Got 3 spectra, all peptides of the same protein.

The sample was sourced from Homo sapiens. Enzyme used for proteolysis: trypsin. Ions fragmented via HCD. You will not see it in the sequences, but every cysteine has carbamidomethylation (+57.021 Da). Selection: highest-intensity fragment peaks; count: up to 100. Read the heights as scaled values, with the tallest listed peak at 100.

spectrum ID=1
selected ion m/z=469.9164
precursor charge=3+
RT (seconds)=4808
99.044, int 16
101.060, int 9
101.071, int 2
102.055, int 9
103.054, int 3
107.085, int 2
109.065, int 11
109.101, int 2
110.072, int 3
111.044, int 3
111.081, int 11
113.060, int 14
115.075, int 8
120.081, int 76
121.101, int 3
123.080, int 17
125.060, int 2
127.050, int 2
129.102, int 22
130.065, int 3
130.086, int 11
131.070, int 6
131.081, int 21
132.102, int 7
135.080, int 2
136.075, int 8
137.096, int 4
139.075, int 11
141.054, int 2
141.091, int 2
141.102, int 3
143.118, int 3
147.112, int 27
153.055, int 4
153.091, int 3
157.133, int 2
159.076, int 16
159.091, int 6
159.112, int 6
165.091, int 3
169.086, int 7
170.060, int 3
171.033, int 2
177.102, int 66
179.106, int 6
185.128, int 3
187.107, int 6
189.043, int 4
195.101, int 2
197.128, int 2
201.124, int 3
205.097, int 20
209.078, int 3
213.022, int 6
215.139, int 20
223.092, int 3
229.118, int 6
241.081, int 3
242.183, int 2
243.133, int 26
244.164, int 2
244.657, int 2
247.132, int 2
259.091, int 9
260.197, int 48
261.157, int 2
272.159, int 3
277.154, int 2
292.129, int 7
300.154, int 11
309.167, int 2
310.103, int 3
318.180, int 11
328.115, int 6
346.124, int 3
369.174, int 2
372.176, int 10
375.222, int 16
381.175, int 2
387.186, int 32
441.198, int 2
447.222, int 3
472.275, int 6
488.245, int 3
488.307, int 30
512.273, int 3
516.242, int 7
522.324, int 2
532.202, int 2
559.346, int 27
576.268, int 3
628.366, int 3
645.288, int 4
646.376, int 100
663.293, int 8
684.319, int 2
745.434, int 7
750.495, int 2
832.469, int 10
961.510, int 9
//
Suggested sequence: GFLEESVSALDIK
Probability correct: 99%
Fragment matches:
ion	m/z
immonium E	102.055
immonium F	120.081
y1-H2O+	129.102
y1-NH3+	130.086
internal SA-CO	131.081
y1+	147.112
internal AL-CO	157.133
internal SA	159.076
internal SV-CO	159.112
a2+	177.102
internal AL	185.128
internal SV	187.107
internal LD-CO	201.124
b2+	205.097
internal LE-CO	215.139
internal LD	229.118
internal EE-H2O	241.081
internal LE	243.133
y4++	244.657
internal EE	259.091
y2+	260.197
internal FL	261.157
internal SAL	272.159
internal ALD	300.154
b3+	318.180
internal EES-H2O	328.115
internal EES	346.124
internal LEE	372.176
y3+	375.222
internal SALD	387.186
b4+	447.222
y4+	488.307
y5+	559.346
b5+	576.268
y6-H2O+	628.366
b6-H2O+	645.288
y6+	646.376
b6+	663.293
y8+	832.469
y9+	961.510

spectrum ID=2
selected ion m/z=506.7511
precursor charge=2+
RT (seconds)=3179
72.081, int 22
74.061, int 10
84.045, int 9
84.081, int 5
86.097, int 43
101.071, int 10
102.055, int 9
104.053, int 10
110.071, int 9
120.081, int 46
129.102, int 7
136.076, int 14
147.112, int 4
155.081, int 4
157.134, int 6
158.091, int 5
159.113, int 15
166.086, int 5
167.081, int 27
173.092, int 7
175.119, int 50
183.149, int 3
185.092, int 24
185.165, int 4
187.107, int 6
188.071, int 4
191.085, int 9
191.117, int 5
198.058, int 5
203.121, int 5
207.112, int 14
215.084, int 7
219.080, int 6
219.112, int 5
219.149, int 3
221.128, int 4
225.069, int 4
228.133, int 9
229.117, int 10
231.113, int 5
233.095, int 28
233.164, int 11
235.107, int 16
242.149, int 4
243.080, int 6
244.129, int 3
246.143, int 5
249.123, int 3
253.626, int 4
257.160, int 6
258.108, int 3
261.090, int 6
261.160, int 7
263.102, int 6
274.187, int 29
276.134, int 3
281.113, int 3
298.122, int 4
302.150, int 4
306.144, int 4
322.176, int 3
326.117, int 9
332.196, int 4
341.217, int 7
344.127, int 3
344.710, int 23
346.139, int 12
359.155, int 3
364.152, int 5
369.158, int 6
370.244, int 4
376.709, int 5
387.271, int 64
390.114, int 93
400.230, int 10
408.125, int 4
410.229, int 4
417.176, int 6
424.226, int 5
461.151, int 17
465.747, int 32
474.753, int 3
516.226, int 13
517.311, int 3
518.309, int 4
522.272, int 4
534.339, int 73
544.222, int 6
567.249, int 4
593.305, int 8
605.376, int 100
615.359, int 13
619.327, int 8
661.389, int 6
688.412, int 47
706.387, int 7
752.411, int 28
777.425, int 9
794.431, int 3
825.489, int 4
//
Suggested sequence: EMM(ox)AFLVR
Probability correct: 99%
Fragment matches:
ion	m/z
immonium V	72.081
immonium E-H2O	84.045
immonium L/I	86.097
a1+	102.055
immonium M	104.053
immonium F	120.081
y1-NH3+	158.091
y1+	175.119
internal M(ox)A-CO	191.085
internal AF-CO	191.117
internal M(ox)A	219.080
internal AF	219.112
a2+	233.095
internal FL-CO	233.164
b2-H2O+	243.080
y2-NH3+	257.160
b2+	261.090
internal FL	261.160
y2+	274.187
internal AFL	332.196
b3-CH4SO+	344.127
y6-CH4SO++	344.710
y3-NH3+	370.244
y6++	376.709
y3+	387.271
b3-H2O+	390.114
b3+	408.125
b4-H2O+	461.151
precursor-CH4SO++	474.753
y4-NH3+	517.311
y4+	534.339
y5+	605.376
y6-CH4SO+	688.412
y6+	752.411

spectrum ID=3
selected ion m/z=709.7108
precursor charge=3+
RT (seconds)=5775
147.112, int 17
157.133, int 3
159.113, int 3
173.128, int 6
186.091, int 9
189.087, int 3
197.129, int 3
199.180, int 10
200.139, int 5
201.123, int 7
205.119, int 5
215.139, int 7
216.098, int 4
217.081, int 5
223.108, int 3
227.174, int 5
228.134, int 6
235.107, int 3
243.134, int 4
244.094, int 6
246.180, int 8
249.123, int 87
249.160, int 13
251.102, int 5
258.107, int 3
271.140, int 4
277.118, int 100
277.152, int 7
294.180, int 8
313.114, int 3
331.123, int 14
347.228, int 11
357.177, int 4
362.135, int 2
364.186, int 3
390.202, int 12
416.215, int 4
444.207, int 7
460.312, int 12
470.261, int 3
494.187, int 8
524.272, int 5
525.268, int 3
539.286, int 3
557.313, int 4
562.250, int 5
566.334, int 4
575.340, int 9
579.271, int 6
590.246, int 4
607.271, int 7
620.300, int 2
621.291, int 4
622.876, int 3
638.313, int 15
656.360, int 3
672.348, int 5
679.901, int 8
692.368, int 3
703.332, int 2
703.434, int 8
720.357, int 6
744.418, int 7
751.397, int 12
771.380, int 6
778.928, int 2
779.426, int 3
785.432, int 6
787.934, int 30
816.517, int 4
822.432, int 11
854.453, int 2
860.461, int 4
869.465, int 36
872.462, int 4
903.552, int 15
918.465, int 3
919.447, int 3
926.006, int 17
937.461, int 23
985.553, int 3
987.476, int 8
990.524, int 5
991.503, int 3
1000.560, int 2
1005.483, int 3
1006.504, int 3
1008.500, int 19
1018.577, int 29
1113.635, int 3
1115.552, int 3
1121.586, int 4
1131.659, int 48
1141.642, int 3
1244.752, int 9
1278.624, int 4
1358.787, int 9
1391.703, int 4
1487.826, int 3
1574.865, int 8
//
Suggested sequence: FEIYSENILN(deam)SLKDITVK
Probability correct: 99%
Fragment matches:
ion	m/z
y1+	147.112
internal SL-CO	173.128
internal SE-CO	189.087
internal IT-H2O	197.129
internal IL-CO	199.180
internal NI-CO	200.139
internal SL	201.123
internal IT	215.139
internal EN-CO	216.098
internal SE	217.081
internal YS-CO	223.108
internal IL	227.174
internal NI	228.134
internal EI	243.134
internal EN	244.094
y2+	246.180
a2+	249.123
internal IY-CO	249.160
internal YS	251.102
b2+	277.118
internal IY	277.152
internal SEN-H2O	313.114
internal SEN	331.123
y3+	347.228
internal ENI	357.177
internal IYS	364.186
b3+	390.202
internal SENI	444.207
y4+	460.312
internal ENIL	470.261
internal YSEN	494.187
y10++	566.334
y5+	575.340
y11++	622.876
y12++	679.901
y6+	703.434
y13++	744.418
y14-H2O++	778.928
y14-NH3++	779.426
y14++	787.934
y7+	816.517
y15-H2O++	860.461
y15++	869.465
y8+	903.552
y16++	926.006
y17++	990.524
y9-H2O+	1000.560
y9+	1018.577
y10+	1131.659
y11+	1244.752
y12+	1358.787
y13+	1487.826
y14+	1574.865

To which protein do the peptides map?
Collagen alpha-6(VI) chain (COL6A6, A6NMZ7).